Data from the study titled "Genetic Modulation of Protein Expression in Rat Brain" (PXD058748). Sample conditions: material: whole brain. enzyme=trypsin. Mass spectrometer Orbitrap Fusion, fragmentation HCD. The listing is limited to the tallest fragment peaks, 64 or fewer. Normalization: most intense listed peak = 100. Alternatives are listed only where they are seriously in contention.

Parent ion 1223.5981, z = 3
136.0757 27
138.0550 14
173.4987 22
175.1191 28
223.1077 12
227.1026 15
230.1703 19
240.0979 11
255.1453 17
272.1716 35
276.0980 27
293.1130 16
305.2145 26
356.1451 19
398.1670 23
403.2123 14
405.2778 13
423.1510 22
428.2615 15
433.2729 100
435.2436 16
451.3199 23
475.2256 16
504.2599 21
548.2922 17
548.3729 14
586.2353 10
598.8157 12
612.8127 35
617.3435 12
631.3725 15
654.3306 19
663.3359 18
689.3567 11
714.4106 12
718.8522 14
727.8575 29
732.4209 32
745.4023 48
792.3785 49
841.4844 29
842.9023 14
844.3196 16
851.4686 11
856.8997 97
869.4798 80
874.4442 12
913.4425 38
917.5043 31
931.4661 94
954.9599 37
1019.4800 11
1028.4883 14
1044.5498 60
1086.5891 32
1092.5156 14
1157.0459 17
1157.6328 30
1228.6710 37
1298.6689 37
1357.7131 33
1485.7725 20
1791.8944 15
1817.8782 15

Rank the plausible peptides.
[+304.2071]-QPTTHPEETEEELTEQQEALLGEGALTMPR (prob. 99%)

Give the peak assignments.
m/z 175.1191: y1
m/z 227.1026: int. PE
m/z 255.1453: y2-NH3
m/z 272.1716: y2
m/z 305.2145: intact tag
m/z 356.1451: int. PEE
m/z 403.2123: y3
m/z 405.2778: a1
m/z 433.2729: b1
m/z 435.2436: b5^2
m/z 504.2599: y4
m/z 548.2922: b7^2
m/z 586.2353: int. PEETE
m/z 612.8127: b8^2
m/z 617.3435: y5
m/z 631.3725: b3
m/z 654.3306: b9-H2O^2
m/z 663.3359: b9^2
m/z 714.4106: b4-H2O
m/z 718.8522: b10-H2O^2
m/z 727.8575: b10^2
m/z 732.4209: b4
m/z 745.4023: y7
m/z 792.3785: b11^2
m/z 841.4844: a5
m/z 851.4686: b5-H2O
m/z 856.8997: b12^2
m/z 869.4798: b5
m/z 874.4442: y8
m/z 913.4425: b13^2
m/z 931.4661: y9
m/z 954.9599: b14-H2O^2
m/z 1019.4800: b15-H2O^2
m/z 1028.4883: b15^2
m/z 1044.5498: y10
m/z 1092.5156: b16^2
m/z 1157.6328: y11
m/z 1228.6710: y12
m/z 1357.7131: y13
m/z 1485.7725: y14

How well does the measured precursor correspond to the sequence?
The theoretical value, m/z 1223.6022, yields a relative error of -3.4 ppm.

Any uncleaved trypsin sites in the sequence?
Zero.

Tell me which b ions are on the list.
b1, b3, b4, b5, b7, b8, b9, b10, b11, b12, b13, b15 and b16.